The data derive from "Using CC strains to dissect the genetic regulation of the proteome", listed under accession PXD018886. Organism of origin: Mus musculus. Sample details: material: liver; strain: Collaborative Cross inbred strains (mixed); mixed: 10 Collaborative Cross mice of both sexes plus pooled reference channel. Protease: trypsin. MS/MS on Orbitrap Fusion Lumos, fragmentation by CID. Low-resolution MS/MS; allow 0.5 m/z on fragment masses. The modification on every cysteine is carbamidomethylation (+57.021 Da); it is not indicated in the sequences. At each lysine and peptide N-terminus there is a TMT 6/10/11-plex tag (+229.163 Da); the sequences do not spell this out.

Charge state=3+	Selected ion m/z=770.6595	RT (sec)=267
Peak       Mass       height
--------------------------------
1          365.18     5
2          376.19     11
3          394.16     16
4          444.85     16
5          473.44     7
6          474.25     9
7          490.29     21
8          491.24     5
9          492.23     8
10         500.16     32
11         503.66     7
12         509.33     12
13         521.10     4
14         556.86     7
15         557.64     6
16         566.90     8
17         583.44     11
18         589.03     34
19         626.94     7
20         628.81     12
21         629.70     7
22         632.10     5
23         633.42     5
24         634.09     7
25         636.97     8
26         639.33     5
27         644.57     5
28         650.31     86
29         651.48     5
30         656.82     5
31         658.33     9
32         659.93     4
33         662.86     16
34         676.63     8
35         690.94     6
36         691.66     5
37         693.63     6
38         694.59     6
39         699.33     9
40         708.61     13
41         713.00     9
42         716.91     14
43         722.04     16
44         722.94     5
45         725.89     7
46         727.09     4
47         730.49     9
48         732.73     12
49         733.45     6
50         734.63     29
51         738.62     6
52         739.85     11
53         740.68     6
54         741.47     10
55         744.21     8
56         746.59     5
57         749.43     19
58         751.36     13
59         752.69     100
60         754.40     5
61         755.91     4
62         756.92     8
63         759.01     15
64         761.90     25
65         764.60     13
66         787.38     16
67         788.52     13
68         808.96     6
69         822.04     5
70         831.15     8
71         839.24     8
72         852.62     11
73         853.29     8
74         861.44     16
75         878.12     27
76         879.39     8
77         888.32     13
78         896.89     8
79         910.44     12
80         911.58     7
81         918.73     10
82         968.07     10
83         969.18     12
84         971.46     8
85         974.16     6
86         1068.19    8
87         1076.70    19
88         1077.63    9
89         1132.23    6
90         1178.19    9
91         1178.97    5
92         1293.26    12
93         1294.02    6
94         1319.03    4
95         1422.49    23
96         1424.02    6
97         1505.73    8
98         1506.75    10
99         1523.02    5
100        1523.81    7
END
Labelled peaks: y1 +K = 376.19 | y2 +N = 490.29 | y3 +C = 650.31 | y4 +H = 787.38 | y4²⁺ = 394.16 | y5 +T = 888.32 | y5²⁺ = 444.85 | y6²⁺ +E = 509.33 | y7²⁺ +D = 566.90 | y9²⁺ +GE = 659.93 | y10²⁺ +N = 716.91 | y12²⁺ +CE = 861.44 | y13²⁺ +D = 918.73 | b2 +ED = 474.25 | b4 +DC = 749.43 | b5 +E = 878.12 | b9 = 1293.26 | b10 +E = 1422.49 | b12²⁺ +TH = 831.15 | b14²⁺ +CN = 968.07 | y2 13C = 491.24 | y3 13C = 651.48
Candidate sequences:
1) EDDCENGEDETHCNK [0.99]
Theoretical neutral mass: 2308.9578 Da
Mass error: -0.5 ppm
Share of listed intensity explained: 31%
Bonds covered: 12 of 14
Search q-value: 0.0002
From protein: Prolow-density lipoprotein receptor-related protein 1 (Lrp1, Q91ZX7)
Residues: 2719-2733
Organism: Mus musculus
Neutral mass: 2308.957 Da
Residues the ladder does not order: E1-D2, G7-E8